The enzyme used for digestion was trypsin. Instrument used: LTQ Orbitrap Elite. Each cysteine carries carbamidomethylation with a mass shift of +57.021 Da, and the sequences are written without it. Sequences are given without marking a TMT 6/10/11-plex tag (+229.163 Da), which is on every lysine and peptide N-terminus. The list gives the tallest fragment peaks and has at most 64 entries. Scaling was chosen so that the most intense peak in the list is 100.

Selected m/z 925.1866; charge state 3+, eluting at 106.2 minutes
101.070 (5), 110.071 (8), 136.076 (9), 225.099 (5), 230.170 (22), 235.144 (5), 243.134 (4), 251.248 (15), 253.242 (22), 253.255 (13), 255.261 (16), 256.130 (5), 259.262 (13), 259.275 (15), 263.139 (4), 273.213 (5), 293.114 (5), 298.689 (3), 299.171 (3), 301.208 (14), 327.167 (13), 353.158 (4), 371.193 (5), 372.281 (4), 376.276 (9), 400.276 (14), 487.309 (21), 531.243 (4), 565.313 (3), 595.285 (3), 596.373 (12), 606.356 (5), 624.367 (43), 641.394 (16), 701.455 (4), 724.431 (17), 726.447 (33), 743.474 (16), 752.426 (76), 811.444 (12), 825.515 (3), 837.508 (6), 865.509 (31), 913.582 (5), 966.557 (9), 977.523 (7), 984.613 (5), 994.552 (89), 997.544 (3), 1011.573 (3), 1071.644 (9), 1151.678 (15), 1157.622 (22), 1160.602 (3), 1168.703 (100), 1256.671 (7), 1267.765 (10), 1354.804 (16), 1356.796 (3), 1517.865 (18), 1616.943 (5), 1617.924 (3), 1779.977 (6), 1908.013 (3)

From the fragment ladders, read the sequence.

Precursor at m/z 925.1866 and 3+, hence neutral mass 2772.538 Da.

y ions, from the C-terminus, starting at water plus a proton (19.018):
y1 376.276: +357.258 = K(+229.16)
y 743.474: +367.198 = an unresolved gap
y 913.582: +170.108 = a gap that may be A + V, or G + L/I (this step gives no order)
y 984.613: +71.031 = A
y 1071.644: +87.031 = S
y 1168.703: +97.059 = P
y 1267.765: +99.062 = V
y 1354.804: +87.039 = S
y 1517.865: +163.061 = Y
y 1616.943: +99.078 = V
Step from the final y ion to the whole peptide (MH+): 1156.60 = an unresolved gap

b ladder, starting at 1.007 for a proton, read from the N-terminus:
b1 301.208: +300.201 = A with the terminal +229.16
b2 400.276: +99.068 = V
b3 487.309: +87.033 = S
b4 624.367: +137.058 = H
b5 752.426: +128.059 = Q
b6 865.509: +113.083 = L/I
b7 994.552: +129.043 = E
b8 1157.622: +163.070 = Y

What the steps support is AVSHQLEYVYSVPSA[170.108 Da][367.198 Da]K; they leave the rest open. L = Leu or Ile.

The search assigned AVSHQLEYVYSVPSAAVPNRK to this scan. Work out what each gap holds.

AV weighs 170.106, for the gap of 170.108.
PNR weighs 367.197, for the gap of 367.198.
Whole peptide: calculated 2772.533 Da, measured 2772.538.

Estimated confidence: firm
Ions assigned:
  101.070 Imm-Q
  110.071 Imm-H
  136.076 Imm-Y
  225.099 internal SH
  230.170 tag ion
  235.144 internal YV-CO
  243.134 internal LE
  256.130 internal PSA
  263.139 internal YV
  273.213 a1
  293.114 internal EY
  301.208 b1
  327.167 internal PSAA
  353.158 internal SHQ
  371.193 internal QLE
  372.281 a2
  376.276 y1
  400.276 b2
  487.309 b3
  596.373 a4
  606.356 b4-H2O
  624.367 b4
  724.431 a5
  726.447 y4-NH3
  743.474 y4
  752.426 b5
  825.515 y5-NH3
  865.509 b6
  913.582 y6
  966.557 a7
  977.523 b7-NH3
  984.613 y7
  994.552 b7
  1011.573 y16++
  1071.644 y8
  1151.678 y9-NH3
  1157.622 b8
  1168.703 y9
  1267.765 y10
  1354.804 y11
  1517.865 y12
  1616.943 y13